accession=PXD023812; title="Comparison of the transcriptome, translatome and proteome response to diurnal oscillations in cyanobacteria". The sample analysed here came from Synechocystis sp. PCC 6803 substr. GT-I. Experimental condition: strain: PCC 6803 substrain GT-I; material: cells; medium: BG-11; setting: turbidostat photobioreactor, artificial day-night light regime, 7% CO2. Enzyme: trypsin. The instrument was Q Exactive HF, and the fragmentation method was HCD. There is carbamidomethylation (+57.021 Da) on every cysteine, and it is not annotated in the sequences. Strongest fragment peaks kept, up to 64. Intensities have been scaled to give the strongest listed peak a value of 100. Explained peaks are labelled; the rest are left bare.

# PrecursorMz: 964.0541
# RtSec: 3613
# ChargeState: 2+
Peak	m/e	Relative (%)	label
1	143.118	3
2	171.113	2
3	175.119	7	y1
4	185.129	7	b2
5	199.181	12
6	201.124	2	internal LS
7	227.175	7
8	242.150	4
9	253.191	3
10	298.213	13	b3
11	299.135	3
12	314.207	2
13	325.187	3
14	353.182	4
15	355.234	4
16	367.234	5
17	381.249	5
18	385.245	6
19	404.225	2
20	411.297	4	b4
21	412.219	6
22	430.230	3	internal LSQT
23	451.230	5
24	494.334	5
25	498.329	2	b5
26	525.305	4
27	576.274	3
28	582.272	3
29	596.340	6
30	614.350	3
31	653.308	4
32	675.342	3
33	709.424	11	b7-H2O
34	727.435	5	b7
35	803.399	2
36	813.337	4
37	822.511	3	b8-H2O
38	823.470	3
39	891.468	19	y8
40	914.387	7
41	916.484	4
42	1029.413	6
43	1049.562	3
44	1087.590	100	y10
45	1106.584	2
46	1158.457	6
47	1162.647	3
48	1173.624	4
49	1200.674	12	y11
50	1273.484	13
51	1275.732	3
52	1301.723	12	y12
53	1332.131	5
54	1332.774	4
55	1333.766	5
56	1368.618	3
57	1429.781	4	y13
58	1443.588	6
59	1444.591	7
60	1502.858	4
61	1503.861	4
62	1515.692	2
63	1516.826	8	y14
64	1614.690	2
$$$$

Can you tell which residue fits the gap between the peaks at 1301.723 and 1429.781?
Observed difference: 128.058. Matching residue: glutamine (Q). Residue mass: 128.059.

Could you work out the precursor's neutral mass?
First m/z − 1.00728, then × 2: 1926.094 Da.

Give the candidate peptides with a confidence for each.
{"IAILSQTIPVPFSATNVR": "99%"}
Likely interfering peptide: LLSAISTHPELLGLGIDEDTCAMFER [z=3] - b2 = 227.175, b3 = 314.207, b4 = 385.245, y3 = 451.230, y4 = 582.272, y5 = 653.308, y6 = 813.337, b8 = 823.470, y7 = 914.387, y8 = 1029.413, b10 = 1049.562, y9 = 1158.457, b11 = 1162.647, y10 = 1273.484, b12 = 1275.732, y12 = 1443.588, b15 = 1502.858